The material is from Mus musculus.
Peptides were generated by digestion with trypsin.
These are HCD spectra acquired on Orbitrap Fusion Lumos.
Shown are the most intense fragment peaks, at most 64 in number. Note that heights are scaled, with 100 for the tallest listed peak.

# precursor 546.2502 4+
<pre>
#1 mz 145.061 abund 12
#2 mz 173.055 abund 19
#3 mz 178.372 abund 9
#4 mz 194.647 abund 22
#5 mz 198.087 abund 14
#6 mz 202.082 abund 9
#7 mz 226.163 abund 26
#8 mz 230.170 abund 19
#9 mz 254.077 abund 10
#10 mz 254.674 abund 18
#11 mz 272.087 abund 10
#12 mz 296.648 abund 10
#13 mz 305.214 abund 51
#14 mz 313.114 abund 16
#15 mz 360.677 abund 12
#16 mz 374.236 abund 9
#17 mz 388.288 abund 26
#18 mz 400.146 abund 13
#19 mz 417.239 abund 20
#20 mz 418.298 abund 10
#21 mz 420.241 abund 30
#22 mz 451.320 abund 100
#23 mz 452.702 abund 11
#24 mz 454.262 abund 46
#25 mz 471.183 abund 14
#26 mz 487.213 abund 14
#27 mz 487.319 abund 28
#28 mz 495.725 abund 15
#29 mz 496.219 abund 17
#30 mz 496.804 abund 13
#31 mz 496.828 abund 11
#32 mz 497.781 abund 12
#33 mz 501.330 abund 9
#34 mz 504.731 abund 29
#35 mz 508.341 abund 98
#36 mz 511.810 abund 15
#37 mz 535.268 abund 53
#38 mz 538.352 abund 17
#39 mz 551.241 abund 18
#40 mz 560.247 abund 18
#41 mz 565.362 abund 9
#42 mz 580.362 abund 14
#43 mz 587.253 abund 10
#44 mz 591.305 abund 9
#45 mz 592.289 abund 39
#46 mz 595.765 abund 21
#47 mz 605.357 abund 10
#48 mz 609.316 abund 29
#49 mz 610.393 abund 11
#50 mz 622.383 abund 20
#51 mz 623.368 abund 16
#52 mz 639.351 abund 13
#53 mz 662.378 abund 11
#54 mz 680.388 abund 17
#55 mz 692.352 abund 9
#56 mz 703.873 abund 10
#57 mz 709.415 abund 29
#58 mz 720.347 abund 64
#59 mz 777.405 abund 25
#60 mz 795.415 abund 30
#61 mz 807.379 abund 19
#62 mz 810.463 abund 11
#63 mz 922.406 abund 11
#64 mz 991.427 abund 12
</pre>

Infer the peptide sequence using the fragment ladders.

The precursor at m/z 546.2502 with charge 4+ has a neutral mass of 2180.972 Da.

y ions, from the C-terminus, starting at water plus a proton (19.018):
y1 451.320: +432.302 = K(+304.21)
y2 508.341: +57.021 = G
y3 623.368: +115.027 = D
y4 680.388: +57.020 = G
y5 795.415: +115.027 = D
Step from the last y ion to MH+: 1386.56 = an open gap

b series, N-terminal residue first, counted from a proton (1.007):
b1 420.241: +419.234 = D with the terminal +304.21
b2 535.268: +115.027 = D
b3 592.289: +57.021 = G
b4 720.347: +128.058 = Q
b5 807.379: +87.032 = S
b6 922.406: +115.027 = D

Between the cleavages of b 922.406 and y 795.415, by the precursor mass: 465.17 = an open gap

These singly charged ions give only part of the sequence: [TMTpro]-DDGQSD[gap 465.17]DGDGK[TMTpro].

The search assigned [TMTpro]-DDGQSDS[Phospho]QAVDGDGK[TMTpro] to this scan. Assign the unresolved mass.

- S[Phospho]QAV: calculated 465.162, observed 465.17
Calculated mass 2180.972 Da; observed 2180.972 Da.

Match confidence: probable
Peak labels: 145.061 is internal DG-CO | 173.055 is internal DG | 226.163 is y1++ | 254.674 is y2++ | 305.214 is tag ion | 420.241 is b1 | 451.320 is y1 | 508.341 is y2 | 535.268 is b2 | 592.289 is b3 | 605.357 is y3-H2O | 623.368 is y3 | 662.378 is y4-H2O | 680.388 is y4 | 692.352 is a4 | 720.347 is b4 | 777.405 is y5-H2O | 795.415 is y5 | 807.379 is b5 | 922.406 is b6 | 991.427 is b7-H3PO4